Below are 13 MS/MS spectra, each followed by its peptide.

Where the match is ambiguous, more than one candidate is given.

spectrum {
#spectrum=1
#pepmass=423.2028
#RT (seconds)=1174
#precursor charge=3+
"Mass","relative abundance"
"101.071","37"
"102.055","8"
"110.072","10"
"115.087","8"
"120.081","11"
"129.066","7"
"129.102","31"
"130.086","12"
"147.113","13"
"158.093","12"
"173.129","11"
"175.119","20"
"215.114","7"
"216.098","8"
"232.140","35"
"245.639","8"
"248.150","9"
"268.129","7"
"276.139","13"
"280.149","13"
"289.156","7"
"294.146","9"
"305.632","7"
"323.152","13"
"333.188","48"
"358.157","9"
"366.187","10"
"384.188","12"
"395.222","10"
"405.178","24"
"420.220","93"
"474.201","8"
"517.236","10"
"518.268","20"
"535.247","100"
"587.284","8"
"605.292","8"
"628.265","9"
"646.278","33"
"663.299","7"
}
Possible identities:
#1 M[+15.9949]KELSQDSTGR [very high, 98%]
Precursor mass error: -0.7 ppm
Cleavages seen: 9 of 10
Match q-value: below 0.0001
Labelled peaks:
y5	535.247
y4	420.220
y3	333.188
Q immonium	101.071
y2	232.140
y6-NH3	646.278
b3	405.178
b4	518.268
y1	175.119
b2	276.139
y6-H2O 2+	323.152
y1-NH3	158.093
y5-H2O	517.236
b5-H2O 2+	294.146
E immonium	102.055
internal-SQ	216.098
b5	605.292
b5-H2O	587.284
y6	663.299
y5 2+	268.129
y2-NH3	215.114

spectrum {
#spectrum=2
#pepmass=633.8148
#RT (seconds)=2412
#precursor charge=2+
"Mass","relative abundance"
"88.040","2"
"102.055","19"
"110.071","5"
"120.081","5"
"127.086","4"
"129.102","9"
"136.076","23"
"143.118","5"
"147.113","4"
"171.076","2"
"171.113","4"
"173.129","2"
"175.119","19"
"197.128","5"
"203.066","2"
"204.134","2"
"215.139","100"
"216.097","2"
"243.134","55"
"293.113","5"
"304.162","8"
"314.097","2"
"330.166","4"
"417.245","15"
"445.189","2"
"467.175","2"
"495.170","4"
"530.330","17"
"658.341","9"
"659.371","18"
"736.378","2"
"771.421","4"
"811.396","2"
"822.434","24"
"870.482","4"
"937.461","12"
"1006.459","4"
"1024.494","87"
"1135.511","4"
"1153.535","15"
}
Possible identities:
#1 LESDYEILER [very high, 99%]
Precursor mass error: +0.9 ppm
Cleavages seen: 9 of 9
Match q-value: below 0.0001
Labelled peaks:
a2	215.139
y8	1024.494
b2	243.134
y6	822.434
Y immonium	136.076
y1	175.119
E immonium	102.055
y5	659.371
y4	530.330
y3	417.245
y9	1153.535
y7	937.461
y2	304.162
internal-YE	293.113
internal-ESDY	495.170
b3	330.166
D immonium	88.040
internal-SD	203.066
b4	445.189

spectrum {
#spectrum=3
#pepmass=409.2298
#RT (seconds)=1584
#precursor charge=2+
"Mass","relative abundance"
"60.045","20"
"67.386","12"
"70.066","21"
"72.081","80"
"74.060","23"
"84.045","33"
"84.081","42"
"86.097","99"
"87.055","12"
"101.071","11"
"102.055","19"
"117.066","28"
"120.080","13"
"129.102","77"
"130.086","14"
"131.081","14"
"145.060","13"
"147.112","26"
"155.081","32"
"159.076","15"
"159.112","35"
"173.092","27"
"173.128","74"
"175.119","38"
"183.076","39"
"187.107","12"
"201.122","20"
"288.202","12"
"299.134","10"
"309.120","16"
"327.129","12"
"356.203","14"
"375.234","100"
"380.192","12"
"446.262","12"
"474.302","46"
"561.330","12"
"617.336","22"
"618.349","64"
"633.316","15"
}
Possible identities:
#1 SLNQSLR [high, 90%]
Precursor mass error: -0.4 ppm
Cleavages seen: 4 of 6
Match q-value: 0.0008
Labelled peaks:
y3	375.234
L/I immonium	86.097
a2	173.128
y1	175.119
Q-NH3 immonium	84.045
y5	617.336
b2	201.122
a1	60.045
N immonium	87.055
y2	288.202
Q immonium	101.071

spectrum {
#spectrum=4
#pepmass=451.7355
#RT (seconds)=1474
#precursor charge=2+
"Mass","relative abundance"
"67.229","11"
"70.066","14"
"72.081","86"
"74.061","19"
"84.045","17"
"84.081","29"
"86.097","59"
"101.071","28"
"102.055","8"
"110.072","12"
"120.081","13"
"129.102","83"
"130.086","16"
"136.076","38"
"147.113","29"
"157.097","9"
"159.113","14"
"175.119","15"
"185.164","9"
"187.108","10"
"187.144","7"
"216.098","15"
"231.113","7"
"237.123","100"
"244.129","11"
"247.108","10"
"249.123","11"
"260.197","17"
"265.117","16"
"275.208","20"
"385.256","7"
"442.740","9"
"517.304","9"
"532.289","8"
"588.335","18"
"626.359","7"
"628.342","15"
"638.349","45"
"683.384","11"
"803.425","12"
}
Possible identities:
#1 TYFTDKK [high, 95%]
Precursor mass error: +2.1 ppm
Cleavages seen: 3 of 6
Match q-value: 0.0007
Labelled peaks:
a2	237.123
y1-H2O	129.102
y5	638.349
Y immonium	136.076
y1	147.113
K-NH3 immonium	84.081
y2	275.208
a1	74.061
b2	265.117
y1-NH3	130.086
F immonium	120.081
b2-H2O	247.108

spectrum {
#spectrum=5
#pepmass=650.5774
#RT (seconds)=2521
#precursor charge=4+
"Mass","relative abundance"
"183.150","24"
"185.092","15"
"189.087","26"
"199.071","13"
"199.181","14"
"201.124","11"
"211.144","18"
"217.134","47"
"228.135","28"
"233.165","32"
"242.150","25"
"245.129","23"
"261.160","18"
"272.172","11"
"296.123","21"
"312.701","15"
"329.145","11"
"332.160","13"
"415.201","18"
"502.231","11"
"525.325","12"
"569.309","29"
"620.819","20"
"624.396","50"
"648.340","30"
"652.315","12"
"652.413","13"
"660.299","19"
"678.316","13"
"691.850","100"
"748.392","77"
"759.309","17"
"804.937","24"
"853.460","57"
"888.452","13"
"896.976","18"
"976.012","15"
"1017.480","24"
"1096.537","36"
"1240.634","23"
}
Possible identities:
#1 ESPFSTSASPLLSGSQHFDVPPRR [high, 90%]
Precursor mass error: -0.8 ppm
Cleavages seen: 9 of 23
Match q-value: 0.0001
Labelled peaks:
y12 2+	691.850
y13 2+	748.392
y15 2+	853.460
y5	624.396
internal-PF-CO	217.134
y11 2+	648.340
y15 3+	569.309
a2	189.087
y14 2+	804.937
internal-PL-CO	183.150
internal-PF	245.129
b3-H2O	296.123
y16 2+	896.976
internal-PL	211.144
internal-SP	185.092
y18 2+	976.012
y5 2+	312.701
b2-H2O	199.071
internal-SPF	332.160
y4	525.325
internal-LS	201.124

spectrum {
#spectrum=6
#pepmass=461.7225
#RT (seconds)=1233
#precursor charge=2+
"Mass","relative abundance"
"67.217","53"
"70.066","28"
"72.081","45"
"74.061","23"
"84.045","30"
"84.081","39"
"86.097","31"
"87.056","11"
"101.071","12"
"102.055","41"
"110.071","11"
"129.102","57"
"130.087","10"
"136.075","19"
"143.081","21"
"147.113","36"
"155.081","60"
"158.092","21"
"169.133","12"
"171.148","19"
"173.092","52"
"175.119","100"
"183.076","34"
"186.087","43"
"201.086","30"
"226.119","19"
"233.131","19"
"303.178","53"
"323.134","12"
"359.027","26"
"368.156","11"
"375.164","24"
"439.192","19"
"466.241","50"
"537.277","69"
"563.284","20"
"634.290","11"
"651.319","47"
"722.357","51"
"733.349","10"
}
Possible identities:
#1 EAANAYQR [very high, 99%]
Precursor mass error: +0.0 ppm
Cleavages seen: 6 of 7
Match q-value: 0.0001
Labelled peaks:
y1	175.119
y4	537.277
y2	303.178
a2	173.092
y6	722.357
y3	466.241
y5	651.319
internal-AN	186.087
a1	102.055
b2-H2O	183.076
b2	201.086
E-H2O immonium	84.045
internal-AA	143.081
y1-NH3	158.092
Y immonium	136.075
b5-H2O	439.192
Q immonium	101.071
y5-NH3	634.290
b4-H2O	368.156
N immonium	87.056

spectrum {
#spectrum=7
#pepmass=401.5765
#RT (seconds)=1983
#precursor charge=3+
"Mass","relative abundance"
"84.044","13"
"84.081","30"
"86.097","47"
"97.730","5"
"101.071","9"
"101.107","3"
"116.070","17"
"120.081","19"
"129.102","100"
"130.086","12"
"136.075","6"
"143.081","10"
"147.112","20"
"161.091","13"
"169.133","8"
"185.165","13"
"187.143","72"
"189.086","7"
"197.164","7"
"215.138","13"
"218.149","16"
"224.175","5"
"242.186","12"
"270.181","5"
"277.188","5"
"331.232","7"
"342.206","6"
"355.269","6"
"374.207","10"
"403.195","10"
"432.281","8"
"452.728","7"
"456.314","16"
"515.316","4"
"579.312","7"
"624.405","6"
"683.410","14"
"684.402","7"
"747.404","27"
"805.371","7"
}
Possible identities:
#1 TLKIPAM[+15.9949]TIAK [very high, 99%]
Precursor mass error: -2.3 ppm
Cleavages seen: 8 of 10
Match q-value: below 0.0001
Labelled peaks:
y1-H2O	129.102
a2	187.143
L/I immonium	86.097
K-NH3 immonium	84.081
y7	747.404
y1	147.112
b4	456.314
y2	218.149
y7-CH4SO	683.410
b2	215.138
internal-LK	242.186
y1-NH3	130.086
y7 2+	374.207
y4	432.281
y5	579.312
y3	331.232
b6	624.405
internal-LKI	355.269
y7-CH4SO 2+	342.206
b5 2+	277.188
y5-CH4SO	515.316
K immonium	101.107

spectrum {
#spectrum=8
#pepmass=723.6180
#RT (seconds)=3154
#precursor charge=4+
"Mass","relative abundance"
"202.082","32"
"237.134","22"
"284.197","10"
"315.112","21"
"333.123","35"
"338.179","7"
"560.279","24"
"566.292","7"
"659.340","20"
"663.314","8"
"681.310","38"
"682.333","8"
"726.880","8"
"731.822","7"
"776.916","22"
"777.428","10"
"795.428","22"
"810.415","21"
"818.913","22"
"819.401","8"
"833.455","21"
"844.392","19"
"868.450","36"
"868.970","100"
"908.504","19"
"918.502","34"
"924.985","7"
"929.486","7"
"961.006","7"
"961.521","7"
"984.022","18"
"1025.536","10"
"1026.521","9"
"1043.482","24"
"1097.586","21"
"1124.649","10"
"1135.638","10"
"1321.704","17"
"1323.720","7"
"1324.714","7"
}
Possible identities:
#1 VHTVEDYQAIVDAEWNILYDKLEK [very high, 99%]
Precursor mass error: +1.4 ppm
Cleavages seen: 12 of 23
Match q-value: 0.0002
Labelled peaks:
b6	681.310
y14 2+	868.450
b9	1043.482
y6	795.428
y13 2+	818.913
b2	237.134
y13-NH3 2+	810.415
y7	908.504
b7	844.392
y10	1321.704
y6-H2O	777.428
y9	1135.638
internal-AIV	284.197
b6-H2O	663.314
b3	338.179
b5	566.292
y15 2+	924.985

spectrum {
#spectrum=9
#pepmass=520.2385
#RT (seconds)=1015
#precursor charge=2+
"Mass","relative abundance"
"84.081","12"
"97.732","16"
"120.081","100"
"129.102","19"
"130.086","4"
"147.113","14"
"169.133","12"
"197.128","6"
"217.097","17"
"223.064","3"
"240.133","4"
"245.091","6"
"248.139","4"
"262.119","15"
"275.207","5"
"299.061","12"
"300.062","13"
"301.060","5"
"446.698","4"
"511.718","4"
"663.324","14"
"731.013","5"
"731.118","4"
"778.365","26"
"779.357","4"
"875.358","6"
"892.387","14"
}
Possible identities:
#1 FNDGSDEKK [very high, 99%]
Precursor mass error: +0.6 ppm
Cleavages seen: 5 of 8
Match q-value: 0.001
Labelled peaks:
F immonium	120.081
y7	778.365
y1-H2O	129.102
b2	262.119
y6	663.324
y1	147.113
y8	892.387
K-NH3 immonium	84.081
b2-NH3	245.091
b8-H2O	875.358
y2	275.207
y8 2+	446.698
y1-NH3	130.086
precursor-NH3 2+	511.718

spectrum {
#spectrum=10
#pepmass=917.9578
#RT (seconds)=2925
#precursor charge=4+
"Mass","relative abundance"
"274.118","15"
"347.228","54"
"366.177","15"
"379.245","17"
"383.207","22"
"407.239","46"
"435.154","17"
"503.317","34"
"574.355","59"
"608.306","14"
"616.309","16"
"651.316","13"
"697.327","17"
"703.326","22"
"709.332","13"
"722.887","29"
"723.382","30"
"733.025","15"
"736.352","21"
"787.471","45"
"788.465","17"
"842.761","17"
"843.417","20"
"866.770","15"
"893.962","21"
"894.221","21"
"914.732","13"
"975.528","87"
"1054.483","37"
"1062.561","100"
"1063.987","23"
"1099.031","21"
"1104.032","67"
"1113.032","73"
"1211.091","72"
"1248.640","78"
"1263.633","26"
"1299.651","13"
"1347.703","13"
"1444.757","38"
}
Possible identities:
#1 LGVHPLSC[+57.0215]HGWVLGEHGDSSVPVWSGMNVAGVSLK [high, 90%]
Precursor mass error: -0.2 ppm
Cleavages seen: 12 of 34
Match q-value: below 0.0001
Labelled peaks:
y11	1062.561
y10	975.528
y12	1248.640
b21 2+	1113.032
b23 2+	1211.091
b21-H2O 2+	1104.032
y6	574.355
y3	347.228
b4	407.239
y8	787.471
y14	1444.757
b20-H2O 2+	1054.483
y5	503.317
y14 2+	722.887
internal-PVW	383.207
a4	379.245
y12-NH3 2+	616.309
internal-WS	274.118
y13	1347.703
b20 3+	709.332
b18 3+	651.316

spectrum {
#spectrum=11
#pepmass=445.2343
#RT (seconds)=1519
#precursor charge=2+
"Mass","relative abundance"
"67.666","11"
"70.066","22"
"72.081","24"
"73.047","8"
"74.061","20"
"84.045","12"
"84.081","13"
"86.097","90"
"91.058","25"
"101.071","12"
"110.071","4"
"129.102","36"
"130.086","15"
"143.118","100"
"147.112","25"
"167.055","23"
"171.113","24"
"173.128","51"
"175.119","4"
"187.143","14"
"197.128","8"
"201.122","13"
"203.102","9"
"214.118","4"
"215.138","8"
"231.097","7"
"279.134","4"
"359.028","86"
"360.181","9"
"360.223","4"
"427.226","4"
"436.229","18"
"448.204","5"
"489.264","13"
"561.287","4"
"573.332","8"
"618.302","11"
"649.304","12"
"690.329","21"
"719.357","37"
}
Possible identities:
#1 GLTEENVK [very high, 99%]
Precursor mass error: -1.4 ppm
Cleavages seen: 5 of 7
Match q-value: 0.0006
Labelled peaks:
a2	143.118
L/I immonium	86.097
y6	719.357
y1-H2O	129.102
y1	147.112
b2	171.113
V immonium	72.081
T immonium	74.061
precursor-H2O 2+	436.229
y1-NH3	130.086
internal-LT-CO	187.143
y4	489.264
K-NH3 immonium	84.081
E-H2O immonium	84.045
y5	618.302
internal-TE-CO	203.102
y6 2+	360.181
internal-LT-H2O	197.128
internal-LT	215.138
internal-TE	231.097
y3	360.223
internal-NV	214.118

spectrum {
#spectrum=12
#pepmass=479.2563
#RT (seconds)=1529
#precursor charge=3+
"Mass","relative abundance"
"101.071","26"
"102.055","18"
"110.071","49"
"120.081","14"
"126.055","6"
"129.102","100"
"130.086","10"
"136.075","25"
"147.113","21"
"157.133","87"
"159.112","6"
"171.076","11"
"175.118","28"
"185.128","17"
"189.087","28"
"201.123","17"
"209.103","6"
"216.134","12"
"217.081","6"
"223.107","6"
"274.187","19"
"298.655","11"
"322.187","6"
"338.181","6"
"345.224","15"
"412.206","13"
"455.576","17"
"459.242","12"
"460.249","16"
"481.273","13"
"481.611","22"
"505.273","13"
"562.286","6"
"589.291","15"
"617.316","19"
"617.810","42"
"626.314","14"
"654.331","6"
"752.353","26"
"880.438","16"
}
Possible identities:
#1 ALQDKKYEDAVR [very high, 99%]
Precursor mass error: +0.3 ppm
Cleavages seen: 10 of 11
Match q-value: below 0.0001
Labelled peaks:
a2	157.133
y10-NH3 2+	617.810
y1	175.118
Q immonium	101.071
y6	752.353
Y immonium	136.075
y10-H2O 2+	617.316
y2	274.187
E immonium	102.055
y11 3+	455.576
b2	185.128
y4	460.249
y7	880.438
y5	589.291
y3	345.224
y10 2+	626.314
y9 2+	562.286

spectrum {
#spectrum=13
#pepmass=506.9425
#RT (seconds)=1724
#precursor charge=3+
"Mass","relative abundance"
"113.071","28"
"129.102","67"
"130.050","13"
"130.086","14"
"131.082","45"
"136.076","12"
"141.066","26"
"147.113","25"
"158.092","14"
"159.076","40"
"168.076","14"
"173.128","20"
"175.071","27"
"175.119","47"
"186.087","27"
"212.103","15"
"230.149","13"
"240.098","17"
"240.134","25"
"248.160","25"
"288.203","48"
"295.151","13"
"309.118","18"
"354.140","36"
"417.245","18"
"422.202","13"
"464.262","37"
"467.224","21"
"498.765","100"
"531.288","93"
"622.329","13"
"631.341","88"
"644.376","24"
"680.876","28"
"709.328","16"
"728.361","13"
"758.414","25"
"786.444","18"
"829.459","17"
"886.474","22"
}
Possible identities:
#1 GTVGSILDRKDETK [high, 90%]
Precursor mass error: +0.5 ppm
Cleavages seen: 4 of 13
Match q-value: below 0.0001
Labelled peaks:
y11 2+	631.341
y1-H2O	129.102
a2	131.082
b2	159.076
y12 2+	680.876
b2-H2O	141.066
y1	147.113
b3-H2O	240.134
y2	248.160
y6-H2O	758.414
y1-NH3	130.086
a3	230.149
y11-H2O 2+	622.329

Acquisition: Species of origin: Homo sapiens. Sample conditions: strain: M9-ENL1; material: cell lysate; extract: neutravidin pull-down with biotinylated micheliolide probe. The peptides come from proteins digested with trypsin. Run on Q Exactive Plus, fragmented with HCD.